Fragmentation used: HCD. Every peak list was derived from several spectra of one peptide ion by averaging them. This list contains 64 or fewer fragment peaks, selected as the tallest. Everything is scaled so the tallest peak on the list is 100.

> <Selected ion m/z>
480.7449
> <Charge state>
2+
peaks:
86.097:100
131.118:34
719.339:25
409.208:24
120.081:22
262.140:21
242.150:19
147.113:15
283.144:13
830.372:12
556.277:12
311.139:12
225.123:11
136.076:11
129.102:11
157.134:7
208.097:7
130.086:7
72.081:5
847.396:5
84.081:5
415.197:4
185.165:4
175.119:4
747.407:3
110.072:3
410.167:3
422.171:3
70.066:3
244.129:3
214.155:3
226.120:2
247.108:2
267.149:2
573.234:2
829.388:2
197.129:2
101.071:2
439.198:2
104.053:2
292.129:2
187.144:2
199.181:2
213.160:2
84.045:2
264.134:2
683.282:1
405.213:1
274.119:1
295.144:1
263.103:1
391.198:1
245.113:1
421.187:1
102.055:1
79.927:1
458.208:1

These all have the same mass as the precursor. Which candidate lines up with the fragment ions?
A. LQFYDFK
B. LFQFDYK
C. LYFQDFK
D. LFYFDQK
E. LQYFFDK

LQYFFDK, option E.

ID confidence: confident
Fragment annotation: L/I immonium = 86.097, y(5) = 719.339, y(3) = 409.208, F immonium = 120.081, y(2) = 262.140, b(2) = 242.150, y(1) = 147.113, int. YF-CO = 283.144, y(6)-NH3 = 830.372, y(4) = 556.277, int. YF = 311.139, b(2)-NH3 = 225.123, Y immonium = 136.076, y(1)-H2O = 129.102, y(1)-NH3 = 130.086, y(6) = 847.396, K-NH3 immonium = 84.081, y(6)-H2O++ = 415.197, int. FFD = 410.167, y(2)-H2O = 244.129, a(2) = 214.155, int. FF-CO = 267.149, int. YFFD = 573.234, y(6)-H2O = 829.388, Q immonium = 101.071, int. QYF = 439.198, int. QY = 292.129, Q-NH3 immonium = 84.045, int. QY-CO = 264.134, b(3) = 405.213, int. FF = 295.144, int. FD = 263.103, y(3)-H2O = 391.198, y(2)-NH3 = 245.113, int. YFF = 458.208